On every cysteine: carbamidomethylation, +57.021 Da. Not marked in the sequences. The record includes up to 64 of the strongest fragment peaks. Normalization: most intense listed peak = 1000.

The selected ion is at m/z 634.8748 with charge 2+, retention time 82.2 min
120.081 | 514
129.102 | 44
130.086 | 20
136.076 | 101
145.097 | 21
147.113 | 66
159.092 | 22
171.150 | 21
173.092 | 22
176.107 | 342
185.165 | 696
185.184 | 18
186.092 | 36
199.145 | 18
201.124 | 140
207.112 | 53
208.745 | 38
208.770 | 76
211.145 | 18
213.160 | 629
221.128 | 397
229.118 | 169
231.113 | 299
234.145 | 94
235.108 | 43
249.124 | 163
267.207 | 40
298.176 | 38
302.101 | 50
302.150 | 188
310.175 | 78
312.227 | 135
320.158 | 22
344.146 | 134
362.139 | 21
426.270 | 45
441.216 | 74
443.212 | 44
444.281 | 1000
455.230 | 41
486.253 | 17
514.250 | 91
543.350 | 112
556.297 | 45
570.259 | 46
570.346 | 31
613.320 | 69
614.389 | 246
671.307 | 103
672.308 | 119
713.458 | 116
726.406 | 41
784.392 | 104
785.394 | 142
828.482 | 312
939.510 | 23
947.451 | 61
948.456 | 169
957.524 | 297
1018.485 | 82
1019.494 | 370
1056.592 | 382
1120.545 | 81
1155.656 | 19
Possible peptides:
  LVVEDVAVPLSK, probability 99%
Modifications: none
Formula: C58H101N13O18
Error: -2.9 ppm
Bond coverage: 10 of 11
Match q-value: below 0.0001
Protein match: Lactate dehydrogenase (BSQ49_10295, A0A3S6QWI4)
Protein's organism: Liquorilactobacillus hordei
Precursor neutral mass: 1267.735 Da
Assigned peaks:
120.081 | 514 "unassigned"
129.102 | 44 "y1-H2O"
130.086 | 20 "y1-NH3"
136.076 | 101 "unassigned"
145.097 | 21 "unassigned"
147.113 | 66 "y1"
159.092 | 22 "unassigned"
171.150 | 21 "int. VV-CO"
173.092 | 22 "unassigned"
176.107 | 342 "unassigned"
185.165 | 696 "a2"
185.184 | 18 "unassigned"
186.092 | 36 "unassigned"
199.145 | 18 "int. VV"
201.124 | 140 "int. LS"
207.112 | 53 "unassigned"
208.745 | 38 "unassigned"
208.770 | 76 "unassigned"
211.145 | 18 "int. PL"
213.160 | 629 "b2"
221.128 | 397 "unassigned"
229.118 | 169 "int. VE"
231.113 | 299 "unassigned"
234.145 | 94 "y2"
235.108 | 43 "unassigned"
249.124 | 163 "unassigned"
267.207 | 40 "unassigned"
298.176 | 38 "int. PLS"
302.101 | 50 "unassigned"
302.150 | 188 "unassigned"
310.175 | 78 "unassigned"
312.227 | 135 "b3"
320.158 | 22 "unassigned"
344.146 | 134 "int. VED"
362.139 | 21 "unassigned"
426.270 | 45 "y4-H2O"
441.216 | 74 "unassigned"
443.212 | 44 "int. VVED"
444.281 | 1000 "y4"
455.230 | 41 "unassigned"
486.253 | 17 "unassigned"
514.250 | 91 "unassigned"
543.350 | 112 "y5"
556.297 | 45 "b5"
570.259 | 46 "unassigned"
570.346 | 31 "unassigned"
613.320 | 69 "unassigned"
614.389 | 246 "y6"
671.307 | 103 "unassigned"
672.308 | 119 "unassigned"
713.458 | 116 "y7"
726.406 | 41 "b7"
784.392 | 104 "unassigned"
785.394 | 142 "unassigned"
828.482 | 312 "y8"
939.510 | 23 "y9-H2O"
947.451 | 61 "unassigned"
948.456 | 169 "unassigned"
957.524 | 297 "y9"
1018.485 | 82 "unassigned"
1019.494 | 370 "unassigned"
1056.592 | 382 "y10"
1120.545 | 81 "unassigned"
1155.656 | 19 "y11"

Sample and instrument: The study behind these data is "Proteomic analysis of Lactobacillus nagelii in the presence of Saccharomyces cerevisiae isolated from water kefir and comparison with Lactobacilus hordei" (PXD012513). Sample conditions: organism: Liquorilactobacillus hordei; strain: TMW 1.1822; material: whole culture cells; treatment: none (single culture); time: 10 hour; medium: water kefir medium. Digestion: trypsin. For these measurements the instrument was Q Exactive HF and fragmentation was done by HCD.